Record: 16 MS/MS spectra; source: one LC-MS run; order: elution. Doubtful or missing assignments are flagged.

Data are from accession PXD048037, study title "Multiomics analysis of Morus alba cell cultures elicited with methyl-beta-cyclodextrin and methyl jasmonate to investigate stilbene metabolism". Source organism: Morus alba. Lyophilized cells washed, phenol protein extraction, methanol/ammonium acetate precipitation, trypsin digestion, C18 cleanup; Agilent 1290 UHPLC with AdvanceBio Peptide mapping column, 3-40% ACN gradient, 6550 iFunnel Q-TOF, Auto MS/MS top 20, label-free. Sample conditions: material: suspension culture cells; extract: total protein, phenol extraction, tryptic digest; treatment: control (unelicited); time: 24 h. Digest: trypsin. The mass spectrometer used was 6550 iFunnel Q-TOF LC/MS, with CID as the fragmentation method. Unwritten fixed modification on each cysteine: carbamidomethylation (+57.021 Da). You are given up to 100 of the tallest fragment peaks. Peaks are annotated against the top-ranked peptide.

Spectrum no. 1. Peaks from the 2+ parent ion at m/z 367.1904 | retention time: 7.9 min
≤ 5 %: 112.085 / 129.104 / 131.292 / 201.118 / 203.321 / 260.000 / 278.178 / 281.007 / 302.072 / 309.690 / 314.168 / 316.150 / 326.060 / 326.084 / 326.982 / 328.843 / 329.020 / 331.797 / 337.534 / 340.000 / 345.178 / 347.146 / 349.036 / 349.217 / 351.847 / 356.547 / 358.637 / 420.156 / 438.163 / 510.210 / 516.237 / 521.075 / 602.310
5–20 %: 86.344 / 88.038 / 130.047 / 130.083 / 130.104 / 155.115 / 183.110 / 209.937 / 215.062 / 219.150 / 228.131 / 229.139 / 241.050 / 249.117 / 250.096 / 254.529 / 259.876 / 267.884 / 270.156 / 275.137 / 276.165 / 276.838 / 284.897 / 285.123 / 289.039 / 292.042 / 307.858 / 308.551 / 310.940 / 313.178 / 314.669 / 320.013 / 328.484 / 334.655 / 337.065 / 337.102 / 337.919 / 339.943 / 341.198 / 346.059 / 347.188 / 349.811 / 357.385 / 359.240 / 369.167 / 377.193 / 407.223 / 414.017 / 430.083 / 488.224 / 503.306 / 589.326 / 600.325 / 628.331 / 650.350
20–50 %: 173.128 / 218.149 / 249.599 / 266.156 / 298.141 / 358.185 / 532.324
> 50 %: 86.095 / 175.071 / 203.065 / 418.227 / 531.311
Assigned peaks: no ion series assigned
Shortlist: unidentified

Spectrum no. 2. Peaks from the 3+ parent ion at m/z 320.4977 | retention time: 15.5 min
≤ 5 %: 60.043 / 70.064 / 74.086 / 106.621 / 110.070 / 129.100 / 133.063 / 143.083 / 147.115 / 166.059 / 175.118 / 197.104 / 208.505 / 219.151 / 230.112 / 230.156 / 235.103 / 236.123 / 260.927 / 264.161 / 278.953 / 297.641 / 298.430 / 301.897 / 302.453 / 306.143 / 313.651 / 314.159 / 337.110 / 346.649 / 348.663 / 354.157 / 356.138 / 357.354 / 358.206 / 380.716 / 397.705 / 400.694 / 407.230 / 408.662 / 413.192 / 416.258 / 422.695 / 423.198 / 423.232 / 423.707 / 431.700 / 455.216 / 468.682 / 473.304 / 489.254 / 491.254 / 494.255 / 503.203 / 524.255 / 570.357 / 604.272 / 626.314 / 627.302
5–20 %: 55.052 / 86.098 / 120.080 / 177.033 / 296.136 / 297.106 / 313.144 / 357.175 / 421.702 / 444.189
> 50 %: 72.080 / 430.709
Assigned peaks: no ion series assigned
Shortlist: unidentified

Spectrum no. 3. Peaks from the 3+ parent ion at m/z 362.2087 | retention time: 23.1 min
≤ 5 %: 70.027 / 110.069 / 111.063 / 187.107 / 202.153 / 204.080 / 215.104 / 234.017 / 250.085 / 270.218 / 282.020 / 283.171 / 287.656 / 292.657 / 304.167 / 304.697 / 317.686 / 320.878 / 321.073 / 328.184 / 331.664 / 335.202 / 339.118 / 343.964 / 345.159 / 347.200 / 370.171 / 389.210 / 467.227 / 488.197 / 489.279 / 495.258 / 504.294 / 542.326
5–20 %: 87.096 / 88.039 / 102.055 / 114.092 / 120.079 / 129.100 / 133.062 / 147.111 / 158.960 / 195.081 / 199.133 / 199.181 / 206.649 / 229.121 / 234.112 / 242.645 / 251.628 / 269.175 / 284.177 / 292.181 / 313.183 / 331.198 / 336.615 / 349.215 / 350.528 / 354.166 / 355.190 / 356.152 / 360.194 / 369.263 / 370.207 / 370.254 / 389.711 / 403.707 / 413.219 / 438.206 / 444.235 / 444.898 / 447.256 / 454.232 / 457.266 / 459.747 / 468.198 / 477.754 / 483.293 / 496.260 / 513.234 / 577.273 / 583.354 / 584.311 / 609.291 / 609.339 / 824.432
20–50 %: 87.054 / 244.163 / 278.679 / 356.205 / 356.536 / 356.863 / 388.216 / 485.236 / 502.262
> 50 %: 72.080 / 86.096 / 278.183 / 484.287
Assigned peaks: no ion series assigned
Shortlist: unassigned

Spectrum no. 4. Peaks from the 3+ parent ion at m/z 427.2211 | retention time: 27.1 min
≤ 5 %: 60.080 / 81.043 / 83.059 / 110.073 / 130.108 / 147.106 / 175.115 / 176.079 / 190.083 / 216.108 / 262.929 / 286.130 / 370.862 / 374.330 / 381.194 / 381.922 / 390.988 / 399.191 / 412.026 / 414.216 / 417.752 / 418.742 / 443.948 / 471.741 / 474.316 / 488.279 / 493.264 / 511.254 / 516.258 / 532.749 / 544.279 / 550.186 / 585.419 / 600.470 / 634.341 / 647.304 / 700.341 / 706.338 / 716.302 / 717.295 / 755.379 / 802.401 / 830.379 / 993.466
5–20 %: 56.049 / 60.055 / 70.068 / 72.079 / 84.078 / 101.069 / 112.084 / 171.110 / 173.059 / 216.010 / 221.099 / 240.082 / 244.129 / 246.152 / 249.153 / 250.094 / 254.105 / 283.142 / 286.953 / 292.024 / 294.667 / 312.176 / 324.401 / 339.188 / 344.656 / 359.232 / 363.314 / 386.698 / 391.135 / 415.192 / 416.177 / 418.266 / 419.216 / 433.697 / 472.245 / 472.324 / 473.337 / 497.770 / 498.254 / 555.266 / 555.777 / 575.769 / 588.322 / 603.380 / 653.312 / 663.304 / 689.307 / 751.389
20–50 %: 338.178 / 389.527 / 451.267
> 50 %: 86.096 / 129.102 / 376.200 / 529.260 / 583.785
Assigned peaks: 86.10 is immonium L/I, 110.07 is immonium H, 171.11 is b_2, 175.12 is y_1, 244.13 is internal-DK, 294.67 is y_4++, 338.18 is y_2, 376.20 is y_5++, 415.19 is b_7++, 416.18 is internal-GDKD, 451.27 is y_3, 471.74 is b_8++, 511.25 is b_5-H2O, 529.26 is b_5, 555.27 is y_8++, 583.79 is y_9++, 588.32 is y_4, 751.39 is y_5
Shortlist:
  LGDKDYHLYR	near certain
Mass error: +4.5 ppm | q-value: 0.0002 | Order taken from the database: D3-D5

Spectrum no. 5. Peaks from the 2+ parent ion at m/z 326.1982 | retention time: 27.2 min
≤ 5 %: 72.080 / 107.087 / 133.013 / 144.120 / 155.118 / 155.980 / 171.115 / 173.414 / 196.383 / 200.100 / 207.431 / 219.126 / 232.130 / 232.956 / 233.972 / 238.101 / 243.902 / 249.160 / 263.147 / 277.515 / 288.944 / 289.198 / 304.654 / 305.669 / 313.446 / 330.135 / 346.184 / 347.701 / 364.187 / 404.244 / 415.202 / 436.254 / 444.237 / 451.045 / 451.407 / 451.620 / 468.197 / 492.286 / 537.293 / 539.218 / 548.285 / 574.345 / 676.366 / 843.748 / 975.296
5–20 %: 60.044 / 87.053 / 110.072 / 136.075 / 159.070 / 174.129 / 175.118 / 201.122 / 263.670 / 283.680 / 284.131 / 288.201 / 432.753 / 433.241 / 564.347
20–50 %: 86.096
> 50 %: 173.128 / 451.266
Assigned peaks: no ion series assigned
Shortlist: unassigned

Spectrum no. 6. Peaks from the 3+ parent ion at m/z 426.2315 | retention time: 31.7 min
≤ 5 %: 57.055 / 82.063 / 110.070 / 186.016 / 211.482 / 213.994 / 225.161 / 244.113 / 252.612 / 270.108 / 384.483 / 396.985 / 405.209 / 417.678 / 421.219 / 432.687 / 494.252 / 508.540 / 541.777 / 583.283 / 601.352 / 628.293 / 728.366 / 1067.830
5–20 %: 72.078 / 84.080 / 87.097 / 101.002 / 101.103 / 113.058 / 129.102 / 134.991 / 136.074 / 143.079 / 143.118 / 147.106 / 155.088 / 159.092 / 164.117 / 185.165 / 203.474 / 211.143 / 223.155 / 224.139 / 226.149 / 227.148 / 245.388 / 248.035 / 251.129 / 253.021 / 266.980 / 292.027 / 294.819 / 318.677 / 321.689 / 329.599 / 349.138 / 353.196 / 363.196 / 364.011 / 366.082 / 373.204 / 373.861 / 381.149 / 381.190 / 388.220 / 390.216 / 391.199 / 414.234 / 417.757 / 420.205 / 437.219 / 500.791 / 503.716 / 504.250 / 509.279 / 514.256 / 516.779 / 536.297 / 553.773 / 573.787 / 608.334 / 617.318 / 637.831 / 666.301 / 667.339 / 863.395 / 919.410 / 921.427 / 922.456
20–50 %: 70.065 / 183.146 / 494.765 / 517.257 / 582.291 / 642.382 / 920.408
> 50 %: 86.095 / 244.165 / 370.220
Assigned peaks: no ion series assigned
Shortlist: not identified

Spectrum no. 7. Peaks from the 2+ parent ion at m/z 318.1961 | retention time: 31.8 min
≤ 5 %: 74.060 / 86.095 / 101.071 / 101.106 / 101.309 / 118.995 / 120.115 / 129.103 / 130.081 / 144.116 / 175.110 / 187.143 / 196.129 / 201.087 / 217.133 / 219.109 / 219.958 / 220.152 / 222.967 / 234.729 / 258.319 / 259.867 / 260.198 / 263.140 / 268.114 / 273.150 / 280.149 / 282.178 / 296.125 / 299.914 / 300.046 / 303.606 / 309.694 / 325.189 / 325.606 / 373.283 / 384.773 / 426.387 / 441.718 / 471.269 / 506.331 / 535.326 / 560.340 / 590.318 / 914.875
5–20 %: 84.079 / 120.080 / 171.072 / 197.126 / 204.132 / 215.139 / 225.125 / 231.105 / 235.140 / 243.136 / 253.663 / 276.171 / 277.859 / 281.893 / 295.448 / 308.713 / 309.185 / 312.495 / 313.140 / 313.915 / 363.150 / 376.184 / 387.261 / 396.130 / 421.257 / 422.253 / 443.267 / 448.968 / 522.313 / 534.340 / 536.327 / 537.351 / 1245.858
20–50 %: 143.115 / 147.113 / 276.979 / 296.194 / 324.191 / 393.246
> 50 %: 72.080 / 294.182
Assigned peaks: no ion series assigned
Shortlist: no reliable match

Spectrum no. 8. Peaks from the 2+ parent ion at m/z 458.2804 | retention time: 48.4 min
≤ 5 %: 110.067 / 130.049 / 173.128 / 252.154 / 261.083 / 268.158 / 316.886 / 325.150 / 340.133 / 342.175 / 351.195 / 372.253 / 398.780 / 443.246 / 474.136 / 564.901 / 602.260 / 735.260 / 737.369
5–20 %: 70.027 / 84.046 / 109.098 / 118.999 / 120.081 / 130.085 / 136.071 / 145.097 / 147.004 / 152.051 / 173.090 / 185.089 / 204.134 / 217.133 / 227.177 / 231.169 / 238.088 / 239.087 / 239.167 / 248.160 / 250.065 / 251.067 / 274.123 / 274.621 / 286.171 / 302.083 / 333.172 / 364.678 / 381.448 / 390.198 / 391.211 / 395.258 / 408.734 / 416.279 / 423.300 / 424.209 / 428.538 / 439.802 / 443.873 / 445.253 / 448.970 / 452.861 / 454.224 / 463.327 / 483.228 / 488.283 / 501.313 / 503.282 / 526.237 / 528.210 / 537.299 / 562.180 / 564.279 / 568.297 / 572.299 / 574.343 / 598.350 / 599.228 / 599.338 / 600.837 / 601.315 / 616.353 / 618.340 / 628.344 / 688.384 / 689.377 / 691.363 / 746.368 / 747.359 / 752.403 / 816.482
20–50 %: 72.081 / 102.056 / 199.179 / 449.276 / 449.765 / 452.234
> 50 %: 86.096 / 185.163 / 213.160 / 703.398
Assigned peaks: 72.08 is immonium V, 84.05 is immonium E-H2O, 86.10 is immonium L/I, 102.06 is immonium E, 130.09 is y_1-NH3, 185.16 is a_2, 213.16 is b_2, 390.20 is y_4, 449.28 is parent-H2O++, 449.77 is parent-NH3++, 503.28 is y_5, 598.35 is y_6-H2O, 599.34 is y_6-NH3, 703.40 is y_7, 816.48 is y_8
Shortlist:
  VLSLLGGEK	toss-up

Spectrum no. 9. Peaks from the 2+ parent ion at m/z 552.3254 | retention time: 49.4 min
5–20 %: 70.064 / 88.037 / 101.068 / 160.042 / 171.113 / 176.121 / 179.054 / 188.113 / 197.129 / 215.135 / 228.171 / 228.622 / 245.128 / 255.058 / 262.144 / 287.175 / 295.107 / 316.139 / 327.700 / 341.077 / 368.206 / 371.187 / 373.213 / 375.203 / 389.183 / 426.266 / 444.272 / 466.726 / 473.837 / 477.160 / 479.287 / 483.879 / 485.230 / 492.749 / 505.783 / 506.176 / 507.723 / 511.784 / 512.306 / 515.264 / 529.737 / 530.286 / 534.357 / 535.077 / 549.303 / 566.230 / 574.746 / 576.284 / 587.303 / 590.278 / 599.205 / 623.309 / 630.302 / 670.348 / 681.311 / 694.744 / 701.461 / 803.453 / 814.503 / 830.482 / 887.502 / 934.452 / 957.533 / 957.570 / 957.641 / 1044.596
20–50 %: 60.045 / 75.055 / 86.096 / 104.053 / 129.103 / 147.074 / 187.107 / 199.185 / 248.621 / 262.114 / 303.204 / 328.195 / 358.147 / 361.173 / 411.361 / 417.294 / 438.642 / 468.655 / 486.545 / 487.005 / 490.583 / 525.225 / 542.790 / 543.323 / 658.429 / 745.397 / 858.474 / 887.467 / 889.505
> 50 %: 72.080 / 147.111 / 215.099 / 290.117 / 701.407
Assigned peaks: no ion series assigned
Shortlist: not identified

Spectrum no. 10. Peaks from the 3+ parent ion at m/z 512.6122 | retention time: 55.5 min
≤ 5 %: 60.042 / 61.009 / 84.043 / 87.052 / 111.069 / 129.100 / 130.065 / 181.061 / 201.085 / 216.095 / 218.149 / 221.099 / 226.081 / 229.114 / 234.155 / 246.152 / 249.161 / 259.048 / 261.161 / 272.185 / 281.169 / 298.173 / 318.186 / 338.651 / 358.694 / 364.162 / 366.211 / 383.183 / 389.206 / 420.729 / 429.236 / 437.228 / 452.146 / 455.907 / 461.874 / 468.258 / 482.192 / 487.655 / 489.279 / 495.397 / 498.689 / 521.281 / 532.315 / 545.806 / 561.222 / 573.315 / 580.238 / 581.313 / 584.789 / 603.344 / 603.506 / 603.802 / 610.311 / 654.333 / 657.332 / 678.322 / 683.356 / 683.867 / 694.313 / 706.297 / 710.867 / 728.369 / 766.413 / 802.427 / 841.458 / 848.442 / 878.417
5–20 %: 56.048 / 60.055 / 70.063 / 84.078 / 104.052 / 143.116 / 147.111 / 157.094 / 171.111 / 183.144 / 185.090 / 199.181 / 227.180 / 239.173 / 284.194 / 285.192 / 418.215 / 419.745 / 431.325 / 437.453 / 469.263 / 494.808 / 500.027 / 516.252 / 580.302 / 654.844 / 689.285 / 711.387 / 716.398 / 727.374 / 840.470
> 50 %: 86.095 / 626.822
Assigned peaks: no ion series assigned
Shortlist: no confident match

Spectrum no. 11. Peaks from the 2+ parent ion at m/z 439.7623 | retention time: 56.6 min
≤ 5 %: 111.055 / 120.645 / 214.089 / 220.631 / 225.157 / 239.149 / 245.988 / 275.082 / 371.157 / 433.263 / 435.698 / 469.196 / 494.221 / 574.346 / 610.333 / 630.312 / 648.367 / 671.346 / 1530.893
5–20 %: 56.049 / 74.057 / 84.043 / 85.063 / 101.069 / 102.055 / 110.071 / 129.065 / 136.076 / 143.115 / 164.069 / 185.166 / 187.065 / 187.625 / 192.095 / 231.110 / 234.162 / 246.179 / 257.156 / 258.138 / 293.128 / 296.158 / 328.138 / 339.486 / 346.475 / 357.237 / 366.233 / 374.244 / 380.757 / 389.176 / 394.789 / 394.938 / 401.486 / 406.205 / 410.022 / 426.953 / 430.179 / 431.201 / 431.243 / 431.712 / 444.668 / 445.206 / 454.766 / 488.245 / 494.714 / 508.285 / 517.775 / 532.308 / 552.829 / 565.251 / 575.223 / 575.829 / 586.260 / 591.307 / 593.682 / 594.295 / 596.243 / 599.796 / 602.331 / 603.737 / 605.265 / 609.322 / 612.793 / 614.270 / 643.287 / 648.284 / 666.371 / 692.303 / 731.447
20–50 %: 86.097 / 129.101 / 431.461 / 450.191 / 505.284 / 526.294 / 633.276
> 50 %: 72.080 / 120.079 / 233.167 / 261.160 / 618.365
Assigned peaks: no ion series assigned
Shortlist: no reliable match

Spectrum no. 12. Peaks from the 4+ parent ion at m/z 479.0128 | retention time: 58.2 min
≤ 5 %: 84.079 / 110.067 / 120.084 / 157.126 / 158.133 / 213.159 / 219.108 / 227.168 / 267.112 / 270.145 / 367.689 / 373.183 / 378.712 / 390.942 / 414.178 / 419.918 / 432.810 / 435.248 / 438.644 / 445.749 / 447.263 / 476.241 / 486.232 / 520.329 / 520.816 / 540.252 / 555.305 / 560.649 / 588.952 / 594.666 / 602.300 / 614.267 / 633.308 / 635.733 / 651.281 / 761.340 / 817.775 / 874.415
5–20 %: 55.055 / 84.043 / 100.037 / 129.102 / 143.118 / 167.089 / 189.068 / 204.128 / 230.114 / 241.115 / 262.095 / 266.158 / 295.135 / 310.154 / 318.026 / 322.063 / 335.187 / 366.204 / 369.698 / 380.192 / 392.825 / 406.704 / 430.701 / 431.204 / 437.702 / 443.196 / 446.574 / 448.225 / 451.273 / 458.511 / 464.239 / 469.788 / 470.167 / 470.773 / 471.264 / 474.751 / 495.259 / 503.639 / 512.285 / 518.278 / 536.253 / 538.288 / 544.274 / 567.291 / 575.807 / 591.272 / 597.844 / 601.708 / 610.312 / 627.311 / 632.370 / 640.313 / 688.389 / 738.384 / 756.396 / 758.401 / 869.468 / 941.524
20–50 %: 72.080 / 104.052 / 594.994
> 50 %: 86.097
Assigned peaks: 72.08 is immonium V, 84.04 is immonium E-H2O, 84.08 is immonium K-NH3, 86.10 is immonium L/I, 104.05 is immonium M, 129.10 is y_1-H2O, 189.07 is b_2, 335.19 is y_7++, 369.70 is y_8-H2O++, 435.25 is y_9++, 470.77 is y_10++, 474.75 is parent-NH3++++, 538.29 is y_5-NH3, 594.67 is y_18+++, 738.38 is y_8-H2O, 756.40 is y_8, 761.34 is b_7, 869.47 is y_9
Shortlist:
  MGLSDKEIVALSGGHTLGK	likely

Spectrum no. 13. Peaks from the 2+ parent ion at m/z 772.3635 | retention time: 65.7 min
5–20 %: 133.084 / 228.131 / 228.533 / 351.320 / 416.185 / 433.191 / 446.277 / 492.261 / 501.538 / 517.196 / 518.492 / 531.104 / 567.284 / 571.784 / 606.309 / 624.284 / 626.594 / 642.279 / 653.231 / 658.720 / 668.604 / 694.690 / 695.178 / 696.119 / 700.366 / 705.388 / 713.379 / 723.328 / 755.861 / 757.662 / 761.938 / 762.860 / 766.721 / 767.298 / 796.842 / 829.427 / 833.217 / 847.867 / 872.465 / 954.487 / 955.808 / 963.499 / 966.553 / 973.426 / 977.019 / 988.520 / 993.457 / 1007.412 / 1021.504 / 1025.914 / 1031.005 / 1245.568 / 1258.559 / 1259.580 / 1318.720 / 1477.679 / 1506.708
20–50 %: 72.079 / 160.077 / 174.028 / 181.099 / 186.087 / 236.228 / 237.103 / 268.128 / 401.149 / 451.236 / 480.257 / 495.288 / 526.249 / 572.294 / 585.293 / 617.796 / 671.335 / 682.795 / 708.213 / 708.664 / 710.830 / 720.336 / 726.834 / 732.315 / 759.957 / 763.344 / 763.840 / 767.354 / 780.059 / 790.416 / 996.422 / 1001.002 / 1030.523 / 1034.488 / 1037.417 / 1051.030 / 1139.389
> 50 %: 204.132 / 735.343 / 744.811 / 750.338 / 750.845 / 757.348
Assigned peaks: no ion series assigned
Shortlist: no confident match

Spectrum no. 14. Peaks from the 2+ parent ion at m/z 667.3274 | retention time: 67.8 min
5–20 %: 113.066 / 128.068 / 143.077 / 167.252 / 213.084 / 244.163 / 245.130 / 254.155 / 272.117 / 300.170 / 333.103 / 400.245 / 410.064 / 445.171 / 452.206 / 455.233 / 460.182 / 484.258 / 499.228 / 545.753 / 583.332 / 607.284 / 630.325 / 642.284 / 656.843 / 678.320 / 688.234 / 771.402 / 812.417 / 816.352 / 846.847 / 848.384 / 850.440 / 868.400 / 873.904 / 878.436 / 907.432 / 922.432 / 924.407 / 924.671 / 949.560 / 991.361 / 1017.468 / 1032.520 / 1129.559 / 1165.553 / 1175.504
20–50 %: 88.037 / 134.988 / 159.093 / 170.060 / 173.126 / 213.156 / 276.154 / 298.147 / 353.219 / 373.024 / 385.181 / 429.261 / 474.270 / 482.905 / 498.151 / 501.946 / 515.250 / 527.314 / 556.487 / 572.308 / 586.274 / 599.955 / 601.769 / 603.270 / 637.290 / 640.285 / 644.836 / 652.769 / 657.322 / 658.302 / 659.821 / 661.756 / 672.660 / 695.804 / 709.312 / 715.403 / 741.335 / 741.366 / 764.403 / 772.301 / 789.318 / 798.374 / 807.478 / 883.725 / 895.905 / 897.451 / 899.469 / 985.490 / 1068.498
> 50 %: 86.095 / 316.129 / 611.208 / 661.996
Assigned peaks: no ion series assigned
Shortlist: unassigned

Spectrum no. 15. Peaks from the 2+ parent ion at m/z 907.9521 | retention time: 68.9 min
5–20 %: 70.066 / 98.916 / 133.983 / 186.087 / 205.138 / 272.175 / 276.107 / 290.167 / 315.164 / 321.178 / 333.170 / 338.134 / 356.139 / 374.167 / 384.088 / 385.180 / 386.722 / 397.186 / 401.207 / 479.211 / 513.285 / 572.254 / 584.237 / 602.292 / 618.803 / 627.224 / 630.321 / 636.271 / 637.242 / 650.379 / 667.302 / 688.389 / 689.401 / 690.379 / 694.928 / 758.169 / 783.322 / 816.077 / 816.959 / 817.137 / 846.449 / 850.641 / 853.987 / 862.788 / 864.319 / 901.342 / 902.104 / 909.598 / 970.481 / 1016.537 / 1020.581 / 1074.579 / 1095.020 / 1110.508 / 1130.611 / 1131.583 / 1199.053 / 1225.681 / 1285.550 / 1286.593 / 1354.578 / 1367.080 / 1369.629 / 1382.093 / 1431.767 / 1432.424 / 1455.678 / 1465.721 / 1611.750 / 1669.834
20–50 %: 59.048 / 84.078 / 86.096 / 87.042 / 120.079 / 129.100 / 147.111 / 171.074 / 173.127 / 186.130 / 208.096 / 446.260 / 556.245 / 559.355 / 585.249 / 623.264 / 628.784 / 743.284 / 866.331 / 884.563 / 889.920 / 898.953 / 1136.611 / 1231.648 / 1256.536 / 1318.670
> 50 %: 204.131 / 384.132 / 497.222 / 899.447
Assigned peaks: no ion series assigned
Shortlist: no reliable match

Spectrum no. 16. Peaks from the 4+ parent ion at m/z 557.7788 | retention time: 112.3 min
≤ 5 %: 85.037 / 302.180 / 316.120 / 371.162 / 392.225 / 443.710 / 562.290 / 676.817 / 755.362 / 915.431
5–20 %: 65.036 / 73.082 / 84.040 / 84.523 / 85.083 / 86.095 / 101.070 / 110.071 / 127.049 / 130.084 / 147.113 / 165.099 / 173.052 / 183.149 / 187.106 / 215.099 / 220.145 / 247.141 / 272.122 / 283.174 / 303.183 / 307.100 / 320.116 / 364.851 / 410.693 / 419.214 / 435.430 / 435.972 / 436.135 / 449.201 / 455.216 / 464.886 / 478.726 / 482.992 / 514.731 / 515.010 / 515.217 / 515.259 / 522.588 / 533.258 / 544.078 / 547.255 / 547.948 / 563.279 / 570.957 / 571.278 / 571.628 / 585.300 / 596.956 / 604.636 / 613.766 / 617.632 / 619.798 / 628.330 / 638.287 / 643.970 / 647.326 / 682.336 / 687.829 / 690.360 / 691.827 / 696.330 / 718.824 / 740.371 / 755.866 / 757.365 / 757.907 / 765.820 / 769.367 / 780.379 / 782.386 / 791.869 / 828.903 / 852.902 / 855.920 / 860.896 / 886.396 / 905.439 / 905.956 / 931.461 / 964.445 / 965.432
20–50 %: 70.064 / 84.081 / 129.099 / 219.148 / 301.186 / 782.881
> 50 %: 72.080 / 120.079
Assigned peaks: no ion series assigned
Shortlist: no reliable match